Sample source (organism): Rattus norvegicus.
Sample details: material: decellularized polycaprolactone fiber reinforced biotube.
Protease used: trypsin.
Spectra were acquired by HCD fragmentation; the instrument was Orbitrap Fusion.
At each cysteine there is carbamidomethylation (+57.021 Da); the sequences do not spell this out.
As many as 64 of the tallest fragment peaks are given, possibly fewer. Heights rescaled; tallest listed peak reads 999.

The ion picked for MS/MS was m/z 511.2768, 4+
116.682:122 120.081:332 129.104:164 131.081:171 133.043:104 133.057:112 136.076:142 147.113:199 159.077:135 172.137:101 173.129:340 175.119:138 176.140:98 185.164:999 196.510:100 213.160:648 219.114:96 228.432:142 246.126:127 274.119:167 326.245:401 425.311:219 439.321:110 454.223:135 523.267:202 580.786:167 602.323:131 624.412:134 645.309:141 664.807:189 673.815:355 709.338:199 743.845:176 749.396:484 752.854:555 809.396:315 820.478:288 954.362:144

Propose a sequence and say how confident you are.
- VIIVISAGEN[Deamidated]HEEKEFVK [highly likely]

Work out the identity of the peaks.
120.081 -> immonium F, 129.104 -> y(1)-H2O, 131.081 -> int SA-CO, 147.113 -> y(1), 159.077 -> int SA, 185.164 -> a(2), 213.160 -> b(2), 326.245 -> b(3), 425.311 -> b(4), 523.267 -> y(8)++, 580.786 -> y(9)++, 645.309 -> y(10)++, 664.807 -> y(11)-H2O++, 673.815 -> y(11)++, 709.338 -> y(12)++, 743.845 -> y(13)-H2O++, 752.854 -> y(13)++, 809.396 -> y(14)++

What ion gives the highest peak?
It is a(2) at m/z 185.164: the first 2 residues (VI), charge 1+, minus CO.